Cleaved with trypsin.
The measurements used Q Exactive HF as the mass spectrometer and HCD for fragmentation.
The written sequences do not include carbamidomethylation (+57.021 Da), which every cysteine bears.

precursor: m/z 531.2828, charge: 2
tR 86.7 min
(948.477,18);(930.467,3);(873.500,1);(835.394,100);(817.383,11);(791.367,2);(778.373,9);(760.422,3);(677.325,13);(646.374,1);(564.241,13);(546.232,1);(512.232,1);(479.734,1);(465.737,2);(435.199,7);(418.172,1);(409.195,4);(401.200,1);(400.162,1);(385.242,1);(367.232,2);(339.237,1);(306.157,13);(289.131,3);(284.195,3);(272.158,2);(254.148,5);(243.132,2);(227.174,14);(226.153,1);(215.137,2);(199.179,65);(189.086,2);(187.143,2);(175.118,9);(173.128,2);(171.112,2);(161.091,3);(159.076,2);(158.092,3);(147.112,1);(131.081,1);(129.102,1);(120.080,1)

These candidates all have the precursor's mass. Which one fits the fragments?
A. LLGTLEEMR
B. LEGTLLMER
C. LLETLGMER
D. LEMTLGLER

LLGTLEEMR (A). Ion matches (b and y): 11 for A, 5 for B, 5 for C and 3 for D.

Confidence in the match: very strong, 99%
Matched peaks: internal GT-CO (131.081), y1-NH3+ (158.092), internal GT (159.076), internal LG (171.112), y1+ (175.118), internal TL-CO (187.143), a2+ (199.179), internal TL (215.137), b2+ (227.174), internal LE (243.132), internal LGT-H2O (254.148), internal LGT (272.158), b3+ (284.195), y2-NH3+ (289.131), y2+ (306.157), b4-H2O+ (367.232), b4+ (385.242), internal GTLE (401.200), y7-H2O++ (409.195), y3-NH3+ (418.172), y3+ (435.199), y8-H2O++ (465.737), y4-H2O+ (546.232), y4+ (564.241), y5+ (677.325), y6+ (778.373), y7-H2O+ (817.383), y7+ (835.394), y8-H2O+ (930.467), y8+ (948.477)